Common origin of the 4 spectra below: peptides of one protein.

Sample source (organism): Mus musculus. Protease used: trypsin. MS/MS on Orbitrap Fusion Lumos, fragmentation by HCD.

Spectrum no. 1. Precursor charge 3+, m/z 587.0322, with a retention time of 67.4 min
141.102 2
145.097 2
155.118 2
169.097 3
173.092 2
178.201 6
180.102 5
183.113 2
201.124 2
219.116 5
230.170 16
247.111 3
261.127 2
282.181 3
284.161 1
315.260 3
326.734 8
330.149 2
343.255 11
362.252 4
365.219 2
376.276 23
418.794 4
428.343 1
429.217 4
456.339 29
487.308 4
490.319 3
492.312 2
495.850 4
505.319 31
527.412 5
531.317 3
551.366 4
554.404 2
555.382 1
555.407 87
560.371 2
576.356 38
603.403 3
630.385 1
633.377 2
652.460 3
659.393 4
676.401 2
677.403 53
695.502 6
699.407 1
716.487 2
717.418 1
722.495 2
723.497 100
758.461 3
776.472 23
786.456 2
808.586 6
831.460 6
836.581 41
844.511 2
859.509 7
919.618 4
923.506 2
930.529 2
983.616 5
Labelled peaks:
b5 723.50
b3 555.41
y4 677.40
b6 836.58
y3 576.36
y2 505.32
b2 456.34
y5 776.47
y1 376.28
whole tag 230.17
b1 343.26
y6-CH4SO 859.51
a5 695.50
a6 808.59
internal M[Oxidation]V-CO 219.12
b7 983.62
a3 527.41
internal PALM[Oxidation] 429.22
y4-H2O 659.39
b7-CH4SO 919.62
y2-H2O 487.31
a1 315.26
internal PAL 282.18
internal M[Oxidation]V 247.11
internal PA 169.10
b4 652.46
y5-H2O 758.46
internal TA-CO 145.10
internal LM[Oxidation] 261.13
internal VT-H2O 183.11
y6 923.51
internal TA 173.09
internal VT 201.12
internal PA-CO 141.10
a2 428.34
Potential peptides:
1) [TMT6plex]-ILVPALM[Oxidation]VTAEK[TMT6plex] (0.99)

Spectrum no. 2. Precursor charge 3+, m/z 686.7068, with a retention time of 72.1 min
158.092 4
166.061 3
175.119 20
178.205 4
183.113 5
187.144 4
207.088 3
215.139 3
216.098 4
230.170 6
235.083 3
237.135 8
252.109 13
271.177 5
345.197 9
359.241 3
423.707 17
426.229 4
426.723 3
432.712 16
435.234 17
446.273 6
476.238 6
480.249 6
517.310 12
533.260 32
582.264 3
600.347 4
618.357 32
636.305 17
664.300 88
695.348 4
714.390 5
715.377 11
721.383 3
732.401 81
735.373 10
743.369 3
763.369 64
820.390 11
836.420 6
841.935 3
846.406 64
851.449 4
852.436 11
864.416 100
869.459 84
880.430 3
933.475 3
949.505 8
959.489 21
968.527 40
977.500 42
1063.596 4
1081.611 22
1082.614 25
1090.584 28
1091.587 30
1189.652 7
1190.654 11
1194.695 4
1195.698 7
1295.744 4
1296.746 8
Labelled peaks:
b6 864.42
b4 664.30
y8 869.46
y7 732.40
b5 763.37
b6-H2O 846.41
b7 977.50
y9 968.53
y6 618.36
b3 533.26
b8 isotope 1091.59
b8 1090.58
y10 isotope 1082.61
y10 1081.61
b7-H2O 959.49
y1 175.12
a4 636.31
y8++ 435.23
internal HN 252.11
y5 517.31
y8-NH3 852.44
b9 isotope 1190.65
y7-NH3 715.38
a5 735.37
b1 345.20
internal VH 237.14
a7 949.51
b9 1189.65
whole tag 230.17
b2 476.24
a6 836.42
y4 446.27
y2-NH3 271.18
y7-H2O 714.39
y12 1295.74
y8-H2O 851.45
y11 1194.70
internal TI-CO 187.14
y6-H2O 600.35
y1-NH3 158.09
internal NT 216.10
y10-H2O 1063.60
y8-H2O++ 426.23
y8-NH3++ 426.72
internal TI 215.14
y3 359.24
Potential peptides:
1) [TMT6plex]-DMGMVTILVHNTASALR (0.99)

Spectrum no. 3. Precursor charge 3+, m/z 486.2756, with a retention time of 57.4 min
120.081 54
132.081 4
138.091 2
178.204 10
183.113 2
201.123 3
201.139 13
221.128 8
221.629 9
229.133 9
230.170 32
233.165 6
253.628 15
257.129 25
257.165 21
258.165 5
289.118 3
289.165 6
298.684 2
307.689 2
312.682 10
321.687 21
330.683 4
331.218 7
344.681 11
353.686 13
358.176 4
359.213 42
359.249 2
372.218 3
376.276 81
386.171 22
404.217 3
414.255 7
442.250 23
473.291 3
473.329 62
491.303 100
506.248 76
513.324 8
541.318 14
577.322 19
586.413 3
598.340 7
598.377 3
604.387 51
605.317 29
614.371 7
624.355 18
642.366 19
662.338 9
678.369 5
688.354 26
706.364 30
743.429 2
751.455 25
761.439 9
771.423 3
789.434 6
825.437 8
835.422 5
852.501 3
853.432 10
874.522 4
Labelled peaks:
y2 491.30
y1 376.28
b2 506.25
F immonium 120.08
y3 604.39
b1 359.21
whole tag 230.17
b4 706.36
b3 605.32
b4-H2O 688.35
y4 751.46
b2-CH4SO 442.25
b4-CH4SO 642.37
a3 577.32
b3-CH4SO 541.32
b5 853.43
a5 825.44
a1 331.22
b5-CH4SO 789.43
b5-H2O 835.42
a4 678.37
internal VT 201.12
y5 852.50
y2-H2O 473.29
internal VT-H2O 183.11
y1-NH3 359.25
Potential peptides:
1) [TMT6plex]-EM[Oxidation]VTFLDK[TMT6plex] (0.99)

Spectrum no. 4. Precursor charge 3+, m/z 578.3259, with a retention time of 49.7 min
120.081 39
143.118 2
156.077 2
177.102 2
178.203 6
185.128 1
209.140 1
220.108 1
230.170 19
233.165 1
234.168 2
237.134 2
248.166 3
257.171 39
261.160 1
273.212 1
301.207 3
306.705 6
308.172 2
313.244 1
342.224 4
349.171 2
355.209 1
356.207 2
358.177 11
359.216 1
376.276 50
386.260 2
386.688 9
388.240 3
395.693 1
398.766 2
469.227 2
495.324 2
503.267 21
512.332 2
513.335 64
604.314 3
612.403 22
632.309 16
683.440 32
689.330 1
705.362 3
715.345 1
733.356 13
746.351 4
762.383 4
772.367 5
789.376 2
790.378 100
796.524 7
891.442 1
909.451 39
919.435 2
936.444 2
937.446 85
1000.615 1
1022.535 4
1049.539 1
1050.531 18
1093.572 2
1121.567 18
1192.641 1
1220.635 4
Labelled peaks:
b6 790.38
b7 937.45
y2 513.34
y1 376.28
y2++ 257.17
a7 909.45
F immonium 120.08
y4 683.44
y3 612.40
b3 503.27
whole tag 230.17
b9 1121.57
b8 1050.53
b4 632.31
b5 733.36
y5 796.52
y3++ 306.71
b6-H2O 772.37
a8 1022.54
a6 762.38
b10 1220.64
y4++ 342.22
b1 301.21
a4 604.31
a5 705.36
b2 388.24
internal VH 237.13
y2-H2O 495.32
a9 1093.57
y5++ 398.77
internal AVH 308.17
b7-H2O 919.44
y7 1000.62
a1 273.21
b5-H2O 715.35
internal FI-CO 233.17
internal IA 185.13
a10 1192.64
internal FI 261.16
internal VH-CO 209.14
Potential peptides:
1) [TMT6plex]-ASDETGFIAVHK[TMT6plex] (0.99)

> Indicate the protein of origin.
Bifunctional epoxide hydrolase 2 (Ephx2, P34914).

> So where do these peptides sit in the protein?
DMGMVTILVHNTASALR (195-211), EMVTFLDK (314-321), ASDETGFIAVHK (409-420), ILVPALMVTAEK (483-494).

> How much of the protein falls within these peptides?
Covered: 49 of 554 residues = 9%.